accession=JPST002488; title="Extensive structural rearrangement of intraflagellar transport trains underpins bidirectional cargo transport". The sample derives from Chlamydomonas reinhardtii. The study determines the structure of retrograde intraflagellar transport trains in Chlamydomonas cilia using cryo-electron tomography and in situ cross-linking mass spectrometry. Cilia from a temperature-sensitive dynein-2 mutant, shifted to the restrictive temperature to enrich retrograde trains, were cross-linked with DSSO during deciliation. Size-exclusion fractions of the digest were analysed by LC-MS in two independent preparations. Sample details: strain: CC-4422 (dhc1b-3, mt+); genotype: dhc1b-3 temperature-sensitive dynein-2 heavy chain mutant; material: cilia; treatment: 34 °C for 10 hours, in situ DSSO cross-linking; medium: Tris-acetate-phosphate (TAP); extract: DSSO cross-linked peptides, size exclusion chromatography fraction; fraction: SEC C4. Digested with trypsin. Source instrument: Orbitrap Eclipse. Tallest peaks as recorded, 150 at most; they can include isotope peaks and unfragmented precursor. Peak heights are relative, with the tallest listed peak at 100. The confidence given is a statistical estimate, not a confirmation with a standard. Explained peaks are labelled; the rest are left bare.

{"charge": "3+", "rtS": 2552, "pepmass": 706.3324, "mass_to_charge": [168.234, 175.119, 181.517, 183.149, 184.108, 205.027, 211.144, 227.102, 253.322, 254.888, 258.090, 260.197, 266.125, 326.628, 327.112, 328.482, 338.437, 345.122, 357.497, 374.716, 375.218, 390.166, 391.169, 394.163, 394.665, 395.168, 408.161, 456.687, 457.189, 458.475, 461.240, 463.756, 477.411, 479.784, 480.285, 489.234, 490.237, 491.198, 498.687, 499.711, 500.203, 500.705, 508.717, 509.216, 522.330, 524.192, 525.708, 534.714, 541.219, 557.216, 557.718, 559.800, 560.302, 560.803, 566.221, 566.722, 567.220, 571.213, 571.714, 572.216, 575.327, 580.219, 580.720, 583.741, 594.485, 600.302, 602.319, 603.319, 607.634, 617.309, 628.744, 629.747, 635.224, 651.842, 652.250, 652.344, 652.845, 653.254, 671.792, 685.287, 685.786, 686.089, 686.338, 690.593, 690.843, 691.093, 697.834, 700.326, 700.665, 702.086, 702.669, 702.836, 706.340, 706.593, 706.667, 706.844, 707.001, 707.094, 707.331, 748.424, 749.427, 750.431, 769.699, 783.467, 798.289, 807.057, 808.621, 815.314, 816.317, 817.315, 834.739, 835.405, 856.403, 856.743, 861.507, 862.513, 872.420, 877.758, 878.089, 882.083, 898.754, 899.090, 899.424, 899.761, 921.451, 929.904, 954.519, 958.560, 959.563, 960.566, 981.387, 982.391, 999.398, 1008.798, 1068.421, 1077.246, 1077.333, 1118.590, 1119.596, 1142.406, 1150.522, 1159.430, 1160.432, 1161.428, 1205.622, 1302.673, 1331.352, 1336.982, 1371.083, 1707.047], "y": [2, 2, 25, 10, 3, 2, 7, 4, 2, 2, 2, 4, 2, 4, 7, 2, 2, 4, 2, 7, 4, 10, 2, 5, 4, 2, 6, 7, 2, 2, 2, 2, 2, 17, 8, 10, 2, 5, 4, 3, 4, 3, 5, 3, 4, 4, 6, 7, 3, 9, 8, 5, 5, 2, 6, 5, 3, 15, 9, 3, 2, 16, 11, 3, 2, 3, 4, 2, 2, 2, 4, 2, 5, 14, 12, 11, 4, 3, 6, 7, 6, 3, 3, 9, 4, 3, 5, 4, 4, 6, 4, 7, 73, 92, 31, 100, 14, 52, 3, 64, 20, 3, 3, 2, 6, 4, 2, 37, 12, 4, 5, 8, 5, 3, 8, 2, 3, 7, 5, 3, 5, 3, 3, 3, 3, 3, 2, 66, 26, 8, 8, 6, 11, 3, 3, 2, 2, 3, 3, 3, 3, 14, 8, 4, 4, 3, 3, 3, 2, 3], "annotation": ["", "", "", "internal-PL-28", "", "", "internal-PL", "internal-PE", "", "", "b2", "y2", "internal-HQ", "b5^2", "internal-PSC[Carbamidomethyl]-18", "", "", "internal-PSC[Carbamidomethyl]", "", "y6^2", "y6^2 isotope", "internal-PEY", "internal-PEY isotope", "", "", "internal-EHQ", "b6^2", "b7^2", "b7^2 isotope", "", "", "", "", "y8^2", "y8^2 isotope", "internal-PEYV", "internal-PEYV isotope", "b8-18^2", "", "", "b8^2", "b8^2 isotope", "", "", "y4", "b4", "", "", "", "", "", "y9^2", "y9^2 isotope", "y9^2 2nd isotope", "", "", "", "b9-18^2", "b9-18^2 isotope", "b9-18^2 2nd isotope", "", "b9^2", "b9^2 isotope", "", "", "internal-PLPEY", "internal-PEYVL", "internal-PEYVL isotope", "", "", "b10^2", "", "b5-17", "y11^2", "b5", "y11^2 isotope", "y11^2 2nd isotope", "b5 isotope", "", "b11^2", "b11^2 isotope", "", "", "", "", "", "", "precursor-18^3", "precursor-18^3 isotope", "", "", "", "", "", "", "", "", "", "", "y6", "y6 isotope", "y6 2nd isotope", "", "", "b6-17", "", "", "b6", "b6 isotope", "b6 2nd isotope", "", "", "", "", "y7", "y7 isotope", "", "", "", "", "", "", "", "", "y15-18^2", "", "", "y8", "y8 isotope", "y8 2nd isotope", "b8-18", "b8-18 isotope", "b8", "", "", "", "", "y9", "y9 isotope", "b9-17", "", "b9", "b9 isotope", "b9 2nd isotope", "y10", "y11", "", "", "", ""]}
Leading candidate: C[Carbamidomethyl]PEHQYPSC[Carbamidomethyl]PLPEYVLK
ID confidence: 0.99
Alternatives: none close
Cleavages seen: 11 of 16; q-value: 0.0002; Source protein: Nephrocystin 3-like N-terminal domain-containing protein (CHLRE_03g159350v5, A0A2K3DW96); Residues: 26-42; Measured neutral mass: 2115.975 Da; Order not fixed by the main ion series: C1-P2, E3-H4, P12-E13, Y14-V15, L16-K17